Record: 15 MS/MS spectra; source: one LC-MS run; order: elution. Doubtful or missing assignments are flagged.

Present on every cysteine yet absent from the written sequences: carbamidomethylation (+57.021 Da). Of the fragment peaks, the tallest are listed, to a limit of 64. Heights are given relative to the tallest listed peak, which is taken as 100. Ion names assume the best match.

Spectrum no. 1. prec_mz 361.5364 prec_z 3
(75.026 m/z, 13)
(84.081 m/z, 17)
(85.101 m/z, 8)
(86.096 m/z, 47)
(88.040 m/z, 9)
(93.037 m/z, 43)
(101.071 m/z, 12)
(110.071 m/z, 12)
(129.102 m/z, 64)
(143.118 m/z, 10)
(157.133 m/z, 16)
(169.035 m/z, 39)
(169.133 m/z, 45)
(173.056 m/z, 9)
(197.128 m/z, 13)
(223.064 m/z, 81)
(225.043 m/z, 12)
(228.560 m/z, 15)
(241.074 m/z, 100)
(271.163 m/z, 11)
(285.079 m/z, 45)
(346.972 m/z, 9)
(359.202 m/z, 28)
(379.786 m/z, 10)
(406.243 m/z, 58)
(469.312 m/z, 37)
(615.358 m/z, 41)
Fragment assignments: y3 (359.202) | y5 (615.358) | y7++ (406.243) | y7+++ (271.163) | b2 (173.056) | a1 (88.040) | Imm-K-NH3 (84.081) | Imm-Q (101.071)
Best match: DGVPVQKPSR
Assignment confidence: 90%
Elemental formula: C46H79N15O15; Mass error: -0.6 ppm; Explained intensity: 23%; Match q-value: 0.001; Order not fixed by the main ion series: D1-G2, P4-V5, Q6-K7, P8-R10

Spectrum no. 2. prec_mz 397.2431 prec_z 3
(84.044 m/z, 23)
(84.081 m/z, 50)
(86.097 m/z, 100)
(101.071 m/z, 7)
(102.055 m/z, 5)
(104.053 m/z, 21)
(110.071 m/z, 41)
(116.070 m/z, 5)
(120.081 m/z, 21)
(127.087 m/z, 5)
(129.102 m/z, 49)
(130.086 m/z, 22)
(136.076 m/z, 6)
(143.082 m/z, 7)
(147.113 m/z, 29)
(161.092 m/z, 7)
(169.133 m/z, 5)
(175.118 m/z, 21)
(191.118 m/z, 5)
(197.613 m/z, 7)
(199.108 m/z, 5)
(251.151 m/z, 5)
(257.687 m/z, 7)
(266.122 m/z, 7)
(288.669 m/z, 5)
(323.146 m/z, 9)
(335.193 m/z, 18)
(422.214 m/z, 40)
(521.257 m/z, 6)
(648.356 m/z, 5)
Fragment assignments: y1 (147.113) | y3 (335.193) | y6 (648.356) | b2++ (129.102) | y1-NH3 (130.086) | y2-NH3++ (116.070) | y5-H2O++ (251.151) | Imm-E-H2O (84.044) | Imm-K-NH3 (84.081) | Imm-L/I (86.097) | Imm-E (102.055)
Best match: KKTAIEAISTK
Assignment confidence: 90%
Elemental formula: C52H96N14O17; Mass error: -0.3 ppm; Explained intensity: 57%; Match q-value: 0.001; Order not fixed by the main ion series: T3-I5, E6-I8, S9-T10

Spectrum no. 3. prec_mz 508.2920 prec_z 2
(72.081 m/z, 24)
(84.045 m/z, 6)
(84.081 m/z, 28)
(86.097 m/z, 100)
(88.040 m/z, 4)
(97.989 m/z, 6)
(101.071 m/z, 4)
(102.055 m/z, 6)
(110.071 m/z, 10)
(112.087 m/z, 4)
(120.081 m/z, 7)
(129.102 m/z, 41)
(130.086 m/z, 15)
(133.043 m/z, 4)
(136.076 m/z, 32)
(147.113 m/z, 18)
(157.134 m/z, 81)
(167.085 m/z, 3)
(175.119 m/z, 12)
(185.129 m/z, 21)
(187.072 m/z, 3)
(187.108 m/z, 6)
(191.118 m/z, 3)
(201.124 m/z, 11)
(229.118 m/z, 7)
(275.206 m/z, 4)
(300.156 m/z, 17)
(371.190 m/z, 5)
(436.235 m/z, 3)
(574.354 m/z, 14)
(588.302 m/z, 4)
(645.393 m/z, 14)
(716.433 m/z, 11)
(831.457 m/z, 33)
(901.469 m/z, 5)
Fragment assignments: y1 (147.113) | y2 (275.206) | y5 (574.354) | y6 (645.393) | y7 (716.433) | y8 (831.457) | b2 (185.129) | b3 (300.156) | b4 (371.190) | y1-H2O (129.102) | y1-NH3 (130.086) | a2 (157.134) | int(DA) (187.072) | int(LD-CO) (201.124) | int(LD) (229.118) | Imm-E-H2O (84.045) | Imm-K-NH3 (84.081) | Imm-L/I (86.097) | Imm-D (88.040) | Imm-E (102.055)
Best match: ALDAAGELKK
Assignment confidence: 99%
Elemental formula: C44H78N12O15; Mass error: -1.5 ppm; Explained intensity: 78%; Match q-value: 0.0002; Order not fixed by the main ion series: A1-L2, G6-L8

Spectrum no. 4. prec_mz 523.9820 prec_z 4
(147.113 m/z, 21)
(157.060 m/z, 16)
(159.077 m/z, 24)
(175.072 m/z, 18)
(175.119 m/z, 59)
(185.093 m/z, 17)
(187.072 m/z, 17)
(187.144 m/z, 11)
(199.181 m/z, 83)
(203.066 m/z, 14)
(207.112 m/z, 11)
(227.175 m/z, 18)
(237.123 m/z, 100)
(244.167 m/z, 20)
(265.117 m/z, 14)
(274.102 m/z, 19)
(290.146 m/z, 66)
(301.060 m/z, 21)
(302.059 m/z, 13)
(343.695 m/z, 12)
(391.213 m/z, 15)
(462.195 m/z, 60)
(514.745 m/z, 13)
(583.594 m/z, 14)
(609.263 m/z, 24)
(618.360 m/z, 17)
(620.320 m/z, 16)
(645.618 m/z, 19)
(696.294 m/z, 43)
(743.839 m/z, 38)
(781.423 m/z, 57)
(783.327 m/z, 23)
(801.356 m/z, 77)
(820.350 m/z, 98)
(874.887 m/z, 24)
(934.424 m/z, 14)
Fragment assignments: y1 (147.113) | y9 (934.424) | y14++ (743.839) | y15++ (801.356) | y16++ (874.887) | y16+++ (583.594) | y18+++ (645.618) | b2 (159.077) | b3 (274.102)
Best match: ASDAFDSAKEHGEDAQESAK
Assignment confidence: 90%
Elemental formula: C85H129N25O37; Mass error: +0.4 ppm; Explained intensity: 22%; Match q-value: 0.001; Order not fixed by the main ion series: A1-S2, S7-H11, G12-A19

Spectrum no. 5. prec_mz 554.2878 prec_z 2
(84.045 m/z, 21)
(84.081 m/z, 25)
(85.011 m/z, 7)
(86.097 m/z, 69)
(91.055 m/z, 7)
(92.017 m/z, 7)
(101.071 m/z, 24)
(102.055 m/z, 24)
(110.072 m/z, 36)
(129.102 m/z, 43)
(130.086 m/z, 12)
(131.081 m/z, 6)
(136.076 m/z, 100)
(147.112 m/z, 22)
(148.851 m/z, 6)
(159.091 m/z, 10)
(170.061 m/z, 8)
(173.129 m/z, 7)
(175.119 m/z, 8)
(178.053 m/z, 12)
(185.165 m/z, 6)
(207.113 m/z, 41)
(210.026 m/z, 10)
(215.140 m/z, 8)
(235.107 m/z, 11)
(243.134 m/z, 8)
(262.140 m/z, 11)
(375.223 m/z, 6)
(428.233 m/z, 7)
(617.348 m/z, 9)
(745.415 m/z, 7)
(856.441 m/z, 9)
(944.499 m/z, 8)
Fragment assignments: y1 (147.112) | y2 (262.140) | y3 (375.223) | y5 (617.348) | y6 (745.415) | y8 (944.499) | b2 (235.107) | y1-H2O (129.102) | y1-NH3 (130.086) | y7-NH3 (856.441) | y7-H2O++ (428.233) | a2 (207.113) | int(EL-CO) (215.140) | int(EL) (243.134) | Imm-E-H2O (84.045) | Imm-K-NH3 (84.081) | Imm-L/I (86.097) | Imm-Q (101.071) | Imm-E (102.055) | Imm-Y (136.076)
Best match: YAQQELLDK
Assignment confidence: 99%
Elemental formula: C49H78N12O17; Mass error: +0.2 ppm; Explained intensity: 78%; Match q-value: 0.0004; Order not fixed by the main ion series: E5-L6

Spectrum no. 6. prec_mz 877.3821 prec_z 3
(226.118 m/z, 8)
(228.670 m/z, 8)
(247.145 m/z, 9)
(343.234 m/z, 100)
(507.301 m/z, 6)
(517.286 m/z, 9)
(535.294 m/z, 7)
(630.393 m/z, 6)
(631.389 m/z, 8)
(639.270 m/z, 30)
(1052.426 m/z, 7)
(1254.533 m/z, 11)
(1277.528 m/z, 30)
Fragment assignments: y8 (1052.426) | y10 (1277.528) | y10++ (639.270) | b11 (1254.533)
Best match: ESEHQQITEGDVPQEEEETEMR
Assignment confidence: 60%

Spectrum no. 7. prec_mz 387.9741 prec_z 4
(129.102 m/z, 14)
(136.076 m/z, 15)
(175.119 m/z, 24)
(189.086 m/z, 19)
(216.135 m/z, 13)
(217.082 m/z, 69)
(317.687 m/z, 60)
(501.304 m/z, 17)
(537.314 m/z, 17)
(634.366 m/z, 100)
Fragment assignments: y1 (175.119) | y4 (537.314) | y5 (634.366) | y5++ (317.687) | b2 (216.135) | b5 (501.304) | int(SE-CO) (189.086) | int(SE) (217.082)
Best match: SKVSVVSEVPFSKR
Assignment confidence: 90%
Elemental formula: C69H117N19O21; Mass error: +0.1 ppm; Explained intensity: 92%; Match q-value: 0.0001; Order not fixed by the main ion series: S1-K2, V3-V5, V6-V9, F11-K13

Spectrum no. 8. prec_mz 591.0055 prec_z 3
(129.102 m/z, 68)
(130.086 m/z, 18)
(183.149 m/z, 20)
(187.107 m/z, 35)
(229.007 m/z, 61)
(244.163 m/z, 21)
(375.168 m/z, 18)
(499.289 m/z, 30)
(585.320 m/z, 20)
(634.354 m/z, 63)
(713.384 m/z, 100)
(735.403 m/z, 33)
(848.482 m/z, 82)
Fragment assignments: y5 (634.354) | y6 (735.403) | y7 (848.482) | b5 (585.320) | b6 (713.384) | y1-H2O (129.102) | y1-NH3 (130.086) | a2 (187.107) | int(PNY) (375.168) | int(KLEQ) (499.289)
Best match: DVKLEQPLLTPNYLK
Assignment confidence: 90%
Elemental formula: C82H135N19O24; Mass error: +1.1 ppm; Explained intensity: 82%; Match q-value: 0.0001; Order not fixed by the main ion series: D1-E5, P7-L8, P11-K15

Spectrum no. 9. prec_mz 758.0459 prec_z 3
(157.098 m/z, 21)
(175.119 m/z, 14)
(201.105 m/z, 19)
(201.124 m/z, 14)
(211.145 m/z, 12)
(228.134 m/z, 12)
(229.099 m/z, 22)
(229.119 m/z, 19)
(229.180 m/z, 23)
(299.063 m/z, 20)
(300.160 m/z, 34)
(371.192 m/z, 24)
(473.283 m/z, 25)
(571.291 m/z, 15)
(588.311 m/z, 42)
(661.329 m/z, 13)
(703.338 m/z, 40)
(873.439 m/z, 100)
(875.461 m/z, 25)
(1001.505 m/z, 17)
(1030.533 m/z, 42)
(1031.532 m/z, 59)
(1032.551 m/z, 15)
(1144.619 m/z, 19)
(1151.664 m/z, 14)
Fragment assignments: y1 (175.119) | y4 (473.283) | y5 (588.311) | y6 (703.338) | y8 (873.439) | y9 (1001.505) | b2 (157.098) | int(PM-CO) (201.105) | int(LD-CO) (201.124) | int(LN) (228.134) | int(PM) (229.099) | int(LD) (229.119) | int(PMAGTI) (571.291)
Best match: GVVPMAGTIGEGTTQGLDDLNAR
Assignment confidence: 90%
Elemental formula: C94H158N28O35S; Mass error: -0.3 ppm; Explained intensity: 55%; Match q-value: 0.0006; Order not fixed by the main ion series: G1-V2, V3-T14, G16-L17, L20-A22

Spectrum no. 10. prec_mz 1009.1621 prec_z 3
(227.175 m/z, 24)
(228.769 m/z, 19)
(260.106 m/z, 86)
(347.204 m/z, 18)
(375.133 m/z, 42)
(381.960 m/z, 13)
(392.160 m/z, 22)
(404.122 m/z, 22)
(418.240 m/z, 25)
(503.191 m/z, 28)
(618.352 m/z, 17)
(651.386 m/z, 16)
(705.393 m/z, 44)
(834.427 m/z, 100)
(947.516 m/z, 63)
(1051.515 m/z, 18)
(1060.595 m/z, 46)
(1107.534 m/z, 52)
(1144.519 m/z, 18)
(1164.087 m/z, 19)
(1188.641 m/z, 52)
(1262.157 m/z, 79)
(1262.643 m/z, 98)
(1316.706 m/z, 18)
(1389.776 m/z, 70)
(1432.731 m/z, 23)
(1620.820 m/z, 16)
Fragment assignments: y5 (651.386) | y12 (1389.776) | y21++ (1107.534) | y22++ (1164.087) | y24++ (1262.157) | b2 (260.106) | b3 (375.133) | b4 (503.191) | int(CDQ) (404.122)
Best match: VCDQPVINGGDGTGEHPTQALLDVYTIR
Assignment confidence: 90%
Elemental formula: C129H205N37O45S; Mass error: +1.1 ppm; Explained intensity: 40%; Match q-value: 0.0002; Order not fixed by the main ion series: V1-C2, P5-V6, N8-H16, P17-D23, V24-R28

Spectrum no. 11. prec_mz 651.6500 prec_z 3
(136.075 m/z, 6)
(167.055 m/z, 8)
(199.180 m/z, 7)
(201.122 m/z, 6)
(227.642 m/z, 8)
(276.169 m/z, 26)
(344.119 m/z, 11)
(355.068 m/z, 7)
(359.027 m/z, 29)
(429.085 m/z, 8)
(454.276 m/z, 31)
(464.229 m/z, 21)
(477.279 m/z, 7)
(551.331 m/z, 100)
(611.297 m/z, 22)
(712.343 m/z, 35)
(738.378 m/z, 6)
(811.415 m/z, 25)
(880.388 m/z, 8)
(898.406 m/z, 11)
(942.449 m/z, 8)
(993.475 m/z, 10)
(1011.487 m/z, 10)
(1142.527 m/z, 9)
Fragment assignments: y4 (464.229) | y5 (611.297) | y6 (712.343) | y7 (811.415) | y8 (942.449) | b9 (898.406) | b10 (1011.487) | b11 (1142.527) | b9-H2O (880.388) | b10-H2O (993.475)
Best match: AFATHPDASIMVTFASMR
Assignment confidence: 90%
Elemental formula: C86H133N23O25S2; Mass error: -0.1 ppm; Explained intensity: 38%; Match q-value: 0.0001; Order not fixed by the main ion series: A1-S9, A15-R18

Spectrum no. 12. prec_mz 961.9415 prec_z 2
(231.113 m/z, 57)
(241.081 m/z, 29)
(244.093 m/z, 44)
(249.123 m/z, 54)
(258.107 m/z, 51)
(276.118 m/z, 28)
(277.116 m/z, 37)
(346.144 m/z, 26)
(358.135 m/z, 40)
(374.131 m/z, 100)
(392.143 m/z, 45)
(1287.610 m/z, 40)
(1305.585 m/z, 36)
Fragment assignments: y2 (276.118) | b2 (277.116) | b3 (392.143) | b11 (1305.585) | y2-H2O (258.107) | b3-H2O (374.131) | b11-H2O (1287.610) | a2 (249.123) | int(DQ) (244.093) | int(NDQ) (358.135)
Best match: EFDFTNITHLSLNDQE
Assignment confidence: 90%
Elemental formula: C84H123N21O31; Mass error: -0.5 ppm; Explained intensity: 81%; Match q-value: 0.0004; Order not fixed by the main ion series: E1-F2, F4-S11, L12-D14, Q15-E16

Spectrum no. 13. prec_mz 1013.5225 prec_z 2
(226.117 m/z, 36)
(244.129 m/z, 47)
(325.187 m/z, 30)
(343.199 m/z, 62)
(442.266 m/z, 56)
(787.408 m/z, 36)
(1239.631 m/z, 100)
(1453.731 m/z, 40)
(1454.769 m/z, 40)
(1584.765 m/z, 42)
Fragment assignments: y13 (1239.631) | y15 (1453.731) | y16 (1584.765) | b2 (244.129) | b3 (343.199) | b4 (442.266) | b7 (787.408) | b2-H2O (226.117) | b3-H2O (325.187)
Best match: DKVVMDVGSGTGILSMFAAK
Assignment confidence: 90%
Elemental formula: C88H148N22O28S2; Mass error: +1.5 ppm; Explained intensity: 92%; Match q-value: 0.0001; Order not fixed by the main ion series: D1-K2, D6-V7, G8-K20

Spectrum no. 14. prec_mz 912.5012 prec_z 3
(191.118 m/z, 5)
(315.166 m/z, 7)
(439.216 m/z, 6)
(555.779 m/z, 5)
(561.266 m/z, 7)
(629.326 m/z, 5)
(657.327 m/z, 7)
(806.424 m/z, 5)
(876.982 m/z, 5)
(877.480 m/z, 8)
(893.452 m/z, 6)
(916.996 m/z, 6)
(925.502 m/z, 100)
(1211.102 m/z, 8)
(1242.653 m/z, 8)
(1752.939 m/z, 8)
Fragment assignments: y10 (1242.653) | y16 (1752.939) | y16++ (876.982) | y17++ (925.502) | b5 (561.266) | y17-NH3++ (916.996) | b6-NH3 (657.327) | a2 (191.118) | int(GSGI) (315.166) | y16++ 13C (877.480)
Best match: AFDNLLIVPPGSGIVHQVNLEYLAR
Assignment confidence: 60%

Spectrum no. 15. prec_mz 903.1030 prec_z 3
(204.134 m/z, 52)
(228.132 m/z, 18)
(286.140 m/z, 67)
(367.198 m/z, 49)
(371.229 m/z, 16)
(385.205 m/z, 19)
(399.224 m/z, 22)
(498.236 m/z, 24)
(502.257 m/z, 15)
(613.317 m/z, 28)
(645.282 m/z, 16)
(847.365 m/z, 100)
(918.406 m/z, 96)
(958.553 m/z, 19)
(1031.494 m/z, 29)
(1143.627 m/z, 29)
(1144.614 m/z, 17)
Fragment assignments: y2 (204.134) | y3 (367.198) | y4 (498.236) | y7 (847.365) | y8 (918.406) | y9 (1031.494) | b3 (286.140) | b4 (399.224) | b6 (613.317) | a4 (371.229)
Best match: IDGIVDAGSPFIEFSQLAGYEMYGK
Assignment confidence: 90%
Elemental formula: C124H183N27O39S; Mass error: -0.6 ppm; Explained intensity: 78%; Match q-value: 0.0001; Order not fixed by the main ion series: I1-G3, V5-D6, A7-Q16, G19-E21, G24-K25

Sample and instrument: Species of origin: Caenorhabditis elegans. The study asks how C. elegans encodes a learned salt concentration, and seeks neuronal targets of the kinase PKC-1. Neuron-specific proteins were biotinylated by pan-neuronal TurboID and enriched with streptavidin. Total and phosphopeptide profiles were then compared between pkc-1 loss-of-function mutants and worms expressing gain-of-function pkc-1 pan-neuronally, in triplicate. The enzyme used for digestion was trypsin. The measurements used Q Exactive HF as the mass spectrometer and HCD for fragmentation.